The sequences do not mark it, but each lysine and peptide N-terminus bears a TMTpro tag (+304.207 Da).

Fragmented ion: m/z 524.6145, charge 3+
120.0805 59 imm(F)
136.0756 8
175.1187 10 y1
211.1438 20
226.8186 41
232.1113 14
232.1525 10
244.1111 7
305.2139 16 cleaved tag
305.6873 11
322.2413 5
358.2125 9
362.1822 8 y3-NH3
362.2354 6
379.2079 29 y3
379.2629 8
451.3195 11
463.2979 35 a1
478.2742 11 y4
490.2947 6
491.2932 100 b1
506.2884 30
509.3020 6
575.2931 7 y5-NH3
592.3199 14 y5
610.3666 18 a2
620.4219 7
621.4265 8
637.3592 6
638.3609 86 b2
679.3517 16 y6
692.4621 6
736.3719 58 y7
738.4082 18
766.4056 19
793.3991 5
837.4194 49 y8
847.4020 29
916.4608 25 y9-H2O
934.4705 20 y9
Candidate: WFPTGSNVGFR - very high
Modifications: only the fixed ones
Chemical formula: C68[13C]7H107N17[15N]2O18
Monoisotopic mass: 1570.8217 Da
Error: -0.0 ppm
Bond coverage: 9 of 10
Species: Bdellovibrio bacteriovorus
Residues the ladder does not order: G9-F10

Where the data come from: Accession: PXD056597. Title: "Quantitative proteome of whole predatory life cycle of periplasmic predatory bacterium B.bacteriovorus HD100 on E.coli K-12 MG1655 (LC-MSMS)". This sample is of Bdellovibrio bacteriovorus HD100 origin. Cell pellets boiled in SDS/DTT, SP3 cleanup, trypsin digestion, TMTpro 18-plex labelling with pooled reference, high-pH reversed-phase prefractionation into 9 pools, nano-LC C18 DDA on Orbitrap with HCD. Conditions of this sample: strain: HD100 and K-12 MG1655; material: cell pellet; genotype: wild type; medium: Ca/HEPES buffer. The digestion used trypsin. Instrument for these spectra: Orbitrap Fusion Lumos.